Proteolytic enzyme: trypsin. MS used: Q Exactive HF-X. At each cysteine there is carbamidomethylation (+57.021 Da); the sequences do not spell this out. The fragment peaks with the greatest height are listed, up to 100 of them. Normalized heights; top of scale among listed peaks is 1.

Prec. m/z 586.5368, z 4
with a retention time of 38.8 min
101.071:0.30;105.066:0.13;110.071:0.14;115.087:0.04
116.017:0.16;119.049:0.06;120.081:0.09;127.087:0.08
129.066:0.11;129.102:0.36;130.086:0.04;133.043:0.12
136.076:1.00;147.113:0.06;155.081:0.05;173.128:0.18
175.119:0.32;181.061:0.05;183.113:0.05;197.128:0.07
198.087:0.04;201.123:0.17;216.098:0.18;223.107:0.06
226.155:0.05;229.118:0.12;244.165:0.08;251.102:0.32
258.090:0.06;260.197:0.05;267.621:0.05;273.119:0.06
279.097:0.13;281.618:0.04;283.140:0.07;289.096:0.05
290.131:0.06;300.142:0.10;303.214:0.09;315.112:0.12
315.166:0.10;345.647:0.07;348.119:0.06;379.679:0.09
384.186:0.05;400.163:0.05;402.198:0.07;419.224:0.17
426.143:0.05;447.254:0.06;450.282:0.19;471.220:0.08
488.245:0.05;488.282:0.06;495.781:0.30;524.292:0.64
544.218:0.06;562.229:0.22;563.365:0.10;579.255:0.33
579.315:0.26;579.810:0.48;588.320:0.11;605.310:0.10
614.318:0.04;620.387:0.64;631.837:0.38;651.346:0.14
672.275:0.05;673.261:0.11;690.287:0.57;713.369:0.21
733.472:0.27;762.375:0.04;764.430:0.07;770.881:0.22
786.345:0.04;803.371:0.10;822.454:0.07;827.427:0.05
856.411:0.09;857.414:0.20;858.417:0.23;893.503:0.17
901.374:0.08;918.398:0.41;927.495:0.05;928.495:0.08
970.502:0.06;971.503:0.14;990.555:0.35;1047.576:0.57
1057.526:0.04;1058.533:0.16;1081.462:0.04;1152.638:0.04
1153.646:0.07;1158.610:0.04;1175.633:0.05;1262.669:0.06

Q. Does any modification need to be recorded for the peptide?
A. No modification to report.

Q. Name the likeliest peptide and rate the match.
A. KADSCQLDYSQGPCLGLFKR (near certain)

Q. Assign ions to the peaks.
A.
imm. Q: 101.071
imm. F: 120.081
internal-GP-CO: 127.087
imm. C(cam): 133.043
imm. Y: 136.076
internal-GP: 155.081
y1: 175.119
b2-NH3: 183.113
internal-SQ-H2O: 198.087
internal-LD-CO: 201.123
internal-SQ: 216.098
internal-YS-CO: 223.107
internal-LD: 229.118
internal-YS: 251.102
internal-PC: 258.090
internal-SQG: 273.119
internal-DY: 279.097
b5²⁺: 281.618
internal-QGP: 283.140
internal-CQ: 289.096
y2: 303.214
internal-GPC: 315.112
b3: 315.166
b6²⁺: 345.647
b4-H2O: 384.186
b4: 402.198
y7²⁺: 447.254
y3: 450.282
y8²⁺: 495.781
y9²⁺: 524.292
b5-H2O: 544.218
b5: 562.229
y4: 563.365
y10-NH3²⁺: 579.810
y10²⁺: 588.320
y5: 620.387
y11²⁺: 631.837
b6-H2O: 672.275
b6-NH3: 673.261
b6: 690.287
y12²⁺: 713.369
y6: 733.472
y13-NH3²⁺: 762.375
y13²⁺: 770.881
b7-NH3: 786.345
b7: 803.371
y14²⁺: 827.427
y7: 893.503
b8-NH3: 901.374
b8: 918.398
y8: 990.555
y9: 1047.576
b9: 1081.462
y10-NH3: 1158.610
y10: 1175.633
y11: 1262.669